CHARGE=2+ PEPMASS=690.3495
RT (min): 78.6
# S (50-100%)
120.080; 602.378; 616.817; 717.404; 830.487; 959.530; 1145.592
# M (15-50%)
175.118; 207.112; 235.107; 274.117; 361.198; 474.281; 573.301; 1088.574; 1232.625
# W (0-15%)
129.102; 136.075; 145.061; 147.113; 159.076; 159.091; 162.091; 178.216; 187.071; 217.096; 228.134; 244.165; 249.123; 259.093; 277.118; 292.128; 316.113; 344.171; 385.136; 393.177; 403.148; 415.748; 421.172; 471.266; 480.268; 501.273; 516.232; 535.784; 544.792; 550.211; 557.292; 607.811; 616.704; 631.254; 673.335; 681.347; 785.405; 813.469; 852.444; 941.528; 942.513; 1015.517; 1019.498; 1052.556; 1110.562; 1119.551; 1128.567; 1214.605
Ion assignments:
| m/z | ion |
|---|---|
| 175.118 | y1 |
| 361.198 | y2 |
| 474.281 | y3 |
| 602.378 | y4 |
| 717.404 | y5 |
| 830.487 | y6 |
| 415.748 | y6^2 |
| 959.530 | y7 |
| 480.268 | y7^2 |
| 1088.574 | y8 |
| 544.792 | y8^2 |
| 1145.592 | y9 |
| 573.301 | y9^2 |
| 1232.625 | y10 |
| 616.817 | y10^2 |
| 235.107 | b2 |
| 292.128 | b3 |
| 421.172 | b4 |
| 550.211 | b5 |
| 1019.498 | b9 |
| 344.171 | y2-17 |
| 813.469 | y6-17 |
| 941.528 | y7-18 |
| 942.513 | y7-17 |
| 471.266 | y7-18^2 |
| 535.784 | y8-18^2 |
| 1128.567 | y9-17 |
| 1214.605 | y10-18 |
| 607.811 | y10-18^2 |
| 217.096 | b2-18 |
| 274.117 | b3-18 |
| 207.112 | a2 |
| 393.177 | a4 |
| 681.347 | p-18^2 |
| 145.061 | int(SG) |
| 159.076 | int(GE-28) |
| 187.071 | int(GE) |
| 259.093 | int(EE) |
| 316.113 | int(GEE) |
| 403.148 | int(SGEE) |
| 120.080 | immonium F |
| 159.091 | immonium W |
First choice: FSGEELDKLWR 0.99
PTMs: none
Molecular formula: C63H94N16O19
Precursor error: -2.7 ppm
Explained intensity: 88%
Bonds covered: 10 of 10
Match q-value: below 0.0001
Protein match: Alpha-2-macroglobulin receptor-associated protein (LRPAP1, P30533)
Residues the ladder does not order: none

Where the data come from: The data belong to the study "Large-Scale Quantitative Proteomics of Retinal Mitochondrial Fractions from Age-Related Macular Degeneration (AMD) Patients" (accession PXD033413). Taxonomy: Homo sapiens. Label-free quantitative proteomics of organelle (mitochondria)-enriched fractions of retinal pigment epithelium from human donor eyes, comparing donors without AMD (Minnesota Grading System stage 1) with donors with early AMD (stage 2). The aim is to find dysregulation of the RPE mitochondrial proteome during the transition from healthy aging to early AMD. Sample details: material: retinal pigment epithelium, organelle-enriched fraction; clinical group: no AMD (Minnesota Grading System stage 1). Digest: trypsin. Data were collected on Orbitrap Fusion Lumos.